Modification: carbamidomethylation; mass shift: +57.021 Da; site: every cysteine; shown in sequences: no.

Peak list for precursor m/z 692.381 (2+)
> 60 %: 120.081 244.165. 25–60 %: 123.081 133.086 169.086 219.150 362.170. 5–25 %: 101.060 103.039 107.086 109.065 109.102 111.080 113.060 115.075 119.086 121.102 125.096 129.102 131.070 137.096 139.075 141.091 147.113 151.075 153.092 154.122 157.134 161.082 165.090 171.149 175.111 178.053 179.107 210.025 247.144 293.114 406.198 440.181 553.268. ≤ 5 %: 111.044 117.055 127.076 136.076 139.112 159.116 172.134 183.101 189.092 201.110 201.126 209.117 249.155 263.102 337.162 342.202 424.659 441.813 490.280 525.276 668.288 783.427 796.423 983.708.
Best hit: VFDIIYEFIPK, 98%
Modified residues: none
Formula: C70H102N12O17
Cleavages seen: 5 of 10
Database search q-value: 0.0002
Precursor neutral mass: 1382.747 Da
Interpreted peaks: y1 = 147.113, y2 = 244.165, y6 = 796.423, b2 = 247.144, b3 = 362.170, y1-H2O = 129.102, a2 = 219.150, int(DII) = 342.202, int(IYE) = 406.198, int(YEF) = 440.181, int(IYEF) = 553.268, imm. F = 120.081, imm. Y = 136.076

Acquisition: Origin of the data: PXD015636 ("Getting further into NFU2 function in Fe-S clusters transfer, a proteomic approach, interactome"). Organism: Arabidopsis thaliana. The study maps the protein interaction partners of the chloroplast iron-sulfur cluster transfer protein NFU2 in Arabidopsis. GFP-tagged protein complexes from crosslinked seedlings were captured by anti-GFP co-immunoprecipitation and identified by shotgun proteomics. Conditions of this sample: material: aerial tissues of seedlings; time: 2 weeks old; extract: anti-GFP co-immunoprecipitation after formaldehyde crosslinking. Digestion of the proteins employed trypsin. Which instrument? Q Exactive. Note that fragments of known charge are reported as if singly charged.